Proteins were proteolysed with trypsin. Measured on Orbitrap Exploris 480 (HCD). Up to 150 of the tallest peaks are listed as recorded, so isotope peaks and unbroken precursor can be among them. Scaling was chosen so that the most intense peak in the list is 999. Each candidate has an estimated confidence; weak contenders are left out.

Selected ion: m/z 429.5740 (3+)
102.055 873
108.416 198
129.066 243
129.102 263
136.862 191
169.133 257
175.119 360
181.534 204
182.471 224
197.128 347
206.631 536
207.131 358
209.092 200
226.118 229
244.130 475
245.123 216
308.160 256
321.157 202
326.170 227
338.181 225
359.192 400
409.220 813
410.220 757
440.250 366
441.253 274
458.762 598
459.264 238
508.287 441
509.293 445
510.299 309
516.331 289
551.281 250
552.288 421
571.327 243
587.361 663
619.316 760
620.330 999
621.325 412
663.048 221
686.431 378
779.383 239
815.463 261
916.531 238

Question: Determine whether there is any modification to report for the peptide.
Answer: Negative.

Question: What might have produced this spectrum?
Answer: {"EQITEVANRVK": 0.99}

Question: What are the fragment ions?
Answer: 102.06 -> a1, 587.36 -> y5, 458.76 -> y8++, 686.43 -> y6, 516.33 -> y4, 129.10 -> y1-H2O, 815.46 -> y7, 459.26 -> y8++ M+1, 916.53 -> y8

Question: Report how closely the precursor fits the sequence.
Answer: With a calculated m/z of 429.5736, the error comes to +0.9 ppm.

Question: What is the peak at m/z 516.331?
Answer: The identity of the m/z 516.331 peak is y4: the last 4 residues (NRVK), charge 1+.

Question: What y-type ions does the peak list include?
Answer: y4, y5, y6, y7 and y8.